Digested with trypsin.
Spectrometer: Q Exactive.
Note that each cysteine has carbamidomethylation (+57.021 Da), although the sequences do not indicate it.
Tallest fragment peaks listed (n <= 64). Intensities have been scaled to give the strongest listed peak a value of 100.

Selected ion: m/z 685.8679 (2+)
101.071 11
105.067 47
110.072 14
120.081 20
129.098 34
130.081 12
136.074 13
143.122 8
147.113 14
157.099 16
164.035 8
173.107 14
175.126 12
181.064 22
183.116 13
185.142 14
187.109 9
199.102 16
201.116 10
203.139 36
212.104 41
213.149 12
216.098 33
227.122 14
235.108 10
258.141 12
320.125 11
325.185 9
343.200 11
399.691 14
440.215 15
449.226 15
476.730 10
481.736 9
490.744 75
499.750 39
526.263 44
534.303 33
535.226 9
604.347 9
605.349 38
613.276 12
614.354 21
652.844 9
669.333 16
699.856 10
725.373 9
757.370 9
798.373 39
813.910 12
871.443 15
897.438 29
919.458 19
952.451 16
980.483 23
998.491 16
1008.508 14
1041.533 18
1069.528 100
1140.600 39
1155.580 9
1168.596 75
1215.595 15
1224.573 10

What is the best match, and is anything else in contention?
1. SVRPNDEVTAVLA [0.99]

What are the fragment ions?
ion	m/z
b2	187.109
y2	203.139
internal PN	212.104
b7++	399.691
b8++	449.226
b9-H2O++	490.744
b9++	499.750
b10-H2O++	526.263
b6	669.333
b7	798.373
b8	897.438
b9-H2O	980.483
b9	998.491
a10	1041.533
b10	1069.528
a11	1140.600
b11	1168.596

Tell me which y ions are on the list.
y2.

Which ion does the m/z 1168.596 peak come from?
The peak at m/z 1168.596 is b11: the first 11 residues (SVRPNDEVTAV), charge 1+.

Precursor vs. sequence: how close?
Using the theoretical m/z of 685.8673, one obtains an error of +0.8 ppm.